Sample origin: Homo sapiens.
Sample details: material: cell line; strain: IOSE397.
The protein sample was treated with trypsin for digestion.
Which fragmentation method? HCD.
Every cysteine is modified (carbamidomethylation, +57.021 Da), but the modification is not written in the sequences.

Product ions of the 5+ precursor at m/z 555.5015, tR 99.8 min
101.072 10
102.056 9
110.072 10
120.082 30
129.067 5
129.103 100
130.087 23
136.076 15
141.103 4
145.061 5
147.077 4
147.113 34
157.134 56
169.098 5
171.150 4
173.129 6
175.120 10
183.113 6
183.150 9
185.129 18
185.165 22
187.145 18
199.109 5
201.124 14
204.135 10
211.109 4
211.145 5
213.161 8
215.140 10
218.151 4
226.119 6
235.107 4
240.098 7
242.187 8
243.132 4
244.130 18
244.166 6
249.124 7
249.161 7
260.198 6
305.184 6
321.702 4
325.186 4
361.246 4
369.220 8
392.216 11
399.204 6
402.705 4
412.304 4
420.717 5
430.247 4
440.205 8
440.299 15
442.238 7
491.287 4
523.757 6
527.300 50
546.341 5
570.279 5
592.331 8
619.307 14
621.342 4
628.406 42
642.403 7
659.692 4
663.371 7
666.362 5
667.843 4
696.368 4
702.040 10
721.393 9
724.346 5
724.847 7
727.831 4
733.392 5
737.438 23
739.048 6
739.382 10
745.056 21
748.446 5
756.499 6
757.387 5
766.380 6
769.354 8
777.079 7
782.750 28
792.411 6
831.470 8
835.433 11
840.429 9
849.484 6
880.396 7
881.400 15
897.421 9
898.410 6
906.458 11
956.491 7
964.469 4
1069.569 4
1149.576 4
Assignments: {"147.113": "y1 +K", "204.135": "y2 +G", "305.184": "y3 +T", "392.216": "y4 +S", "491.287": "y5 +V", "592.331": "y6 +T", "663.371": "y7 +A", "792.411": "y8 +E", "906.458": "y9 +N", "1149.576": "y11 +DK", "702.040": "y19 3+", "745.056": "y20 3+ +E", "782.750": "y21 3+ +L", "185.129": "b2 +AL", "1069.569": "b10", "129.103": "y1-H2O", "130.087": "y1-NH3", "157.134": "a2", "244.166": "a3", "226.119": "internal-SGV-H2O", "244.130": "internal-SGV", "101.072": "Imm-Q", "102.056": "Imm-E"}
Peptide: ALSGVLEQDRVQSLKDKNEATVSTGK - very strong, 99%
Mods: none
Formula: C116H201N35O43
Theoretical neutral mass: 2772.4618 Da
Mass error: +3.4 ppm
Matched intensity: 38%
Bonds covered: 15 of 25
From protein: HBS1-like protein (HBS1L, Q9Y450)
Observed mass: 2772.471 Da
Order taken from the database: A1-L2, S3-V5, Q8-R10, V11-K15, D16-K17